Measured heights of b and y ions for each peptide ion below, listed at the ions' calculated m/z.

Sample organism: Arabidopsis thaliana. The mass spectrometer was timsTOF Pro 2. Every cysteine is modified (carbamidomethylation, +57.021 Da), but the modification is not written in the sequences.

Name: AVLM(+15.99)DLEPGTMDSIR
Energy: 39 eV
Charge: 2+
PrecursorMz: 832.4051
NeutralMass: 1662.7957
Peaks
m=876.424 h=100 y8; m=621.302 h=90 y5; m=546.259 h=81 b5; m=1380.613 h=79 y12; m=779.372 h=73 y7; m=788.386 h=65 b7; m=375.235 h=54 y3; m=659.343 h=45 b6;
m=885.439 h=42 b8; m=1118.551 h=32 y10; m=1005.467 h=22 y9; m=1493.697 h=11 y13; m=1233.578 h=9 y11

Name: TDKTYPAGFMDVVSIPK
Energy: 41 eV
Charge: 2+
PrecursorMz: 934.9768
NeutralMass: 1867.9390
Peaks
m=244.166 h=100 y2; m=777.378 h=86 b7; m=446.225 h=71 b4; m=609.288 h=56 b5; m=981.468 h=55 b9; m=1092.576 h=45 y10; m=888.486 h=41 y8; m=444.282 h=40 y4;
m=1112.508 h=32 b10; m=1260.666 h=24 y12; m=1625.788 h=17 b15; m=345.177 h=13 b3

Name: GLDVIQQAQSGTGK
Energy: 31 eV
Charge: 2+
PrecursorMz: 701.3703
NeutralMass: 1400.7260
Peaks
m=904.448 h=100 y9; m=1017.532 h=51 y10; m=305.182 h=50 y3; m=449.235 h=43 y5; m=385.208 h=42 b4; m=286.140 h=39 b3; m=776.390 h=39 y8; m=648.331 h=34 y7;
m=626.351 h=34 b6; m=1116.601 h=34 y11; m=498.292 h=32 b5; m=577.294 h=28 y6; m=1040.537 h=25 b10; m=362.203 h=24 y4; m=825.446 h=22 b8; m=754.409 h=21 b7;
m=1231.628 h=16 y12

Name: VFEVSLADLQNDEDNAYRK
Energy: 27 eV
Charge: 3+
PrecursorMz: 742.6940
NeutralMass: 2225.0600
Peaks
m=990.469 h=100 y17^2+; m=740.837 h=97 y12^2+; m=776.355 h=94 y13^2+; m=925.948 h=88 y16^2+; m=876.413 h=78 y15^2+; m=683.323 h=72 y11^2+; m=376.187 h=69 b3; m=895.427 h=65 y7;
m=832.897 h=64 y14^2+; m=675.371 h=46 b6; m=1064.003 h=23 y18^2+

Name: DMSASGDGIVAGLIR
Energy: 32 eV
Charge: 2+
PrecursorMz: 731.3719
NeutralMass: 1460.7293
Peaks
m=1004.435 h=100 b11; m=334.107 h=94 b3; m=458.309 h=88 y4; m=834.330 h=73 b9; m=913.547 h=67 y9; m=529.346 h=66 y5; m=628.414 h=54 y6; m=1057.600 h=46 y11